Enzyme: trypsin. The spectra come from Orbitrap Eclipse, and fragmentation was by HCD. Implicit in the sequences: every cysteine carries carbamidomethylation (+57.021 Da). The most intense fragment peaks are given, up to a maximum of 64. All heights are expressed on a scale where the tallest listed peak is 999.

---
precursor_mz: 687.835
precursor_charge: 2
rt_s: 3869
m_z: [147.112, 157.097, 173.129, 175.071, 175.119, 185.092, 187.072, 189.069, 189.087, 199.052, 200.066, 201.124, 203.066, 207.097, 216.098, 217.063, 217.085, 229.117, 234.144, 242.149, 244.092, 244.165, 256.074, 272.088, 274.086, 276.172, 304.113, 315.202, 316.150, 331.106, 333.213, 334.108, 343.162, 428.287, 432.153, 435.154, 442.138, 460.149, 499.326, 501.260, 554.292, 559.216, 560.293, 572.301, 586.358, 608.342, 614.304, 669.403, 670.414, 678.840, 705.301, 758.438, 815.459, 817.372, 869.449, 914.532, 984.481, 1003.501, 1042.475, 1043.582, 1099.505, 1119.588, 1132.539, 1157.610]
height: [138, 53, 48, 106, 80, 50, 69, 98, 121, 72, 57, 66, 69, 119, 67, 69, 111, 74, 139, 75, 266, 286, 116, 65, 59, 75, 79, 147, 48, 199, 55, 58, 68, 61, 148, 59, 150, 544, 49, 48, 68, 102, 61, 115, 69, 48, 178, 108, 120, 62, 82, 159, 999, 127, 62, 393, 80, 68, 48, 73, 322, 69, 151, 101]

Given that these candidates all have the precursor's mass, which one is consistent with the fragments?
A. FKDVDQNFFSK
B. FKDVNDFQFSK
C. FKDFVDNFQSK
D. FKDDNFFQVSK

The answer is D. Match counts for b and y ions: 6 for A, 6 for B, 6 for C and 10 for D.

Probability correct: 99%
Assigned peaks:
y1: 147.112
y2: 234.144
b2: 276.172
y3-H2O: 315.202
y3: 333.213
y5: 608.342
y10²⁺: 614.304
parent-H2O²⁺: 678.840
y7: 869.449
y8: 984.481
b8: 1042.475
y9: 1099.505